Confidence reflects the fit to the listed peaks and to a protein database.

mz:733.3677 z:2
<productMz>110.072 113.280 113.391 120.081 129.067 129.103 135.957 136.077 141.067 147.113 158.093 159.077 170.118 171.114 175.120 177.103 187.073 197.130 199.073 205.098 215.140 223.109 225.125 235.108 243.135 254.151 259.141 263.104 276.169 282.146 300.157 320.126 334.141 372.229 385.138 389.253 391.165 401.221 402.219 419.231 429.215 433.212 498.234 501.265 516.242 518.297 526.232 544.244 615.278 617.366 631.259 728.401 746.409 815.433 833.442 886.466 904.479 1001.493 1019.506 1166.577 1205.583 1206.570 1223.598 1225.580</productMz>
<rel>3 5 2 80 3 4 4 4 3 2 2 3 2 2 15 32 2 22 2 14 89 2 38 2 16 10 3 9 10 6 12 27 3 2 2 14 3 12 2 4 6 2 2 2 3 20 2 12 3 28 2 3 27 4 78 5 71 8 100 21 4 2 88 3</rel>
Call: ELGFDASEVELTR
Assignment confidence: confident
Calculated monoisotopic mass: 1464.7096 Da
Bonds covered: 11 of 12
Protein: CCN family member 1 (CCN1, O00622)
Position in protein: 182-194
Species: Homo sapiens
Measured neutral mass: 1464.721 Da
Residues whose order the peaks leave open: E1-L2
What each peak is: [(120.081, "imm. F"), (141.067, "AS-H2O internal"), (158.093, "y(1)-NH3"), (159.077, "AS internal"), (171.114, "LG internal"), (175.120, "y(1)"), (177.103, "GF-CO internal"), (187.073, "DA internal"), (205.098, "GF internal"), (215.140, "a(2)"), (225.125, "b(2)-H2O"), (235.108, "FD-CO internal"), (243.135, "b(2)"), (259.141, "y(2)-NH3"), (263.104, "FD internal"), (276.169, "y(2)"), (282.146, "b(3)-H2O"), (300.157, "b(3)"), (320.126, "GFD internal"), (334.141, "FDA internal"), (372.229, "y(3)-NH3"), (389.253, "y(3)"), (391.165, "GFDA internal"), (429.215, "b(4)-H2O"), (433.212, "LGFD internal"), (501.265, "y(4)-NH3"), (518.297, "y(4)"), (544.244, "b(5)-H2O"), (615.278, "b(6)-H2O"), (617.366, "y(5)"), (728.401, "y(6)-H2O"), (746.409, "y(6)"), (815.433, "y(7)-H2O"), (833.442, "y(7)"), (886.466, "y(8)-H2O"), (904.479, "y(8)"), (1001.493, "y(9)-H2O"), (1019.506, "y(9)"), (1166.577, "y(10)"), (1205.583, "y(11)-H2O"), (1206.570, "y(11)-NH3"), (1223.598, "y(11)")]

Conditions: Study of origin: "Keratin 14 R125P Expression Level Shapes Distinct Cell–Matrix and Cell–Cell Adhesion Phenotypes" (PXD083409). Material from Homo sapiens was analysed. Conditions of this sample: material: integrin adhesion complexes from keratinocytes; time: 72 h culture; extract: DTBP-crosslinked integrin adhesion complex isolation, in-gel trypsin digestion. Digested with trypsin. Instrument: Q Exactive HF.